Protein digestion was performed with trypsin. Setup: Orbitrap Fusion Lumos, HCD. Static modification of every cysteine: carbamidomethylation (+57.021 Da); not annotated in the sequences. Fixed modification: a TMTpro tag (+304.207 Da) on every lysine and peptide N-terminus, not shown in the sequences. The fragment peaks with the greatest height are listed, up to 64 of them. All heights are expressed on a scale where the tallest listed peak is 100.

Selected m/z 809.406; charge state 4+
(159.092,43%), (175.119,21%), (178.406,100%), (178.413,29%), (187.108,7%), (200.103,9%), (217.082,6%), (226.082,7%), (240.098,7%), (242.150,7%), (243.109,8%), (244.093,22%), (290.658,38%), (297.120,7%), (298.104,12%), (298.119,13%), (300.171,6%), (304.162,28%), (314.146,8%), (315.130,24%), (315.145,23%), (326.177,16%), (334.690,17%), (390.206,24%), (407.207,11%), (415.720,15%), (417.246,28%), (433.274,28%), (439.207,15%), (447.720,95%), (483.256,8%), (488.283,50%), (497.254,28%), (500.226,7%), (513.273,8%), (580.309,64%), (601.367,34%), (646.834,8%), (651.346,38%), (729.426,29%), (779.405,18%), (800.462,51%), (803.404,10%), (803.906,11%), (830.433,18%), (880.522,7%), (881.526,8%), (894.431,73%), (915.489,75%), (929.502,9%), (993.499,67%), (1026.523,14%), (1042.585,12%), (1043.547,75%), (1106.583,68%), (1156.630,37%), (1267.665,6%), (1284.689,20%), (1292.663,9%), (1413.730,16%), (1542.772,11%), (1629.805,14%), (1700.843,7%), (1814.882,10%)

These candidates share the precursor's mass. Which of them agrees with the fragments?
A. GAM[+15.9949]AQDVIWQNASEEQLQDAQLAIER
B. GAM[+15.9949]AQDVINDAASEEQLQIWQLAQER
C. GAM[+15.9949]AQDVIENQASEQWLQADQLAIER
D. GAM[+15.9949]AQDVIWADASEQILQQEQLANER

The peptide is GAM[+15.9949]AQDVIWQNASEEQLQDAQLAIER (A). Tally of matched b and y ions: 24 for A, 11 for B, 16 for C and 10 for D.

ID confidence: near certain, 99%
Fragment ions: immonium W = 159.092; y1 = 175.119; int(AQ) = 200.103; int(SE) = 217.082; int(QL) = 242.150; int(QN) = 243.109; int(QD) = 244.093; int(IW) = 300.171; y2 = 304.162; int(QNA) = 314.146; int(AQD) = 315.130; int(WQ) = 315.145; y3 = 417.246; b2 = 433.274; y4 = 488.283; int(WQNA) = 500.226; y9-H2O^2 = 513.273; b3 = 580.309; y5 = 601.367; b4 = 651.346; y6 = 729.426; b5 = 779.405; y7 = 800.462; b6-CH4SO = 830.433; b6 = 894.431; y8 = 915.489; b7-CH4SO = 929.502; b7 = 993.499; y9-NH3 = 1026.523; b8-CH4SO = 1042.585; y9 = 1043.547; b8 = 1106.583; y10 = 1156.630; y11-NH3 = 1267.665; y11 = 1284.689; b9 = 1292.663; y12 = 1413.730; y13 = 1542.772; y14 = 1629.805; y15 = 1700.843; y16 = 1814.882